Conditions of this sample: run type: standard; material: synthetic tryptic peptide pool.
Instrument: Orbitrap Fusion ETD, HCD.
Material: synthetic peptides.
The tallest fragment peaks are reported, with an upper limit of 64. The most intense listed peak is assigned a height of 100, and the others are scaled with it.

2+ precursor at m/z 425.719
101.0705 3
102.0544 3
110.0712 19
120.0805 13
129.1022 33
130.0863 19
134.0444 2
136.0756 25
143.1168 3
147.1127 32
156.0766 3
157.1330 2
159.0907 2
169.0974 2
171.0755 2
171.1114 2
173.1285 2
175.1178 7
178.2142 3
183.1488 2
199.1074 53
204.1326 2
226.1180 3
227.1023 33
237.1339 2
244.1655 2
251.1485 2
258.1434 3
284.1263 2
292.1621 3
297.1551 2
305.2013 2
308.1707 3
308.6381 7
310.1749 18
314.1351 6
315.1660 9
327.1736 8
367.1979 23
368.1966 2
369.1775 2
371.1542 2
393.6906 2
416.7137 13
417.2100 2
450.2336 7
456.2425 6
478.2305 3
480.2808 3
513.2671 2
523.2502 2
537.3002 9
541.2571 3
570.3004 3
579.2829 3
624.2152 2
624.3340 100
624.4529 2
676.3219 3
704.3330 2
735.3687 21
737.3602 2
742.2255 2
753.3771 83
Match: PESGLGYK, probability 0.99
Mods: none | Calculated monoisotopic mass: 849.4232 Da | Matched intensity: 80% | Bonds covered: 7 of 7 | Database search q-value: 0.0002 | Neutral mass: 849.423 Da | Cleavage: one end was not made by the enzyme
Annotated peaks: imm(E) at 102.0544; y(1)-H2O at 129.1022; y(1)-NH3 at 130.0863; imm(Y) at 136.0756; internal-GL-CO at 143.1168; y(1) at 147.1127; internal-GL at 171.1114; a(2) at 199.1074; b(2) at 227.1023; internal-SGL at 258.1434; y(2)-H2O at 292.1621; y(2) at 310.1749; b(3) at 314.1351; internal-SGLG at 315.1660; y(3) at 367.1979; y(3) isotope at 368.1966; b(4) at 371.1542; precursor-H2O^2 at 416.7137; precursor-NH3^2 at 417.2100; y(4) at 480.2808; a(6) at 513.2671; b(6)-H2O at 523.2502; y(5) at 537.3002; b(6) at 541.2571; y(6) at 624.3340; a(7) at 676.3219; b(7) at 704.3330; y(7)-H2O at 735.3687; y(7) at 753.3771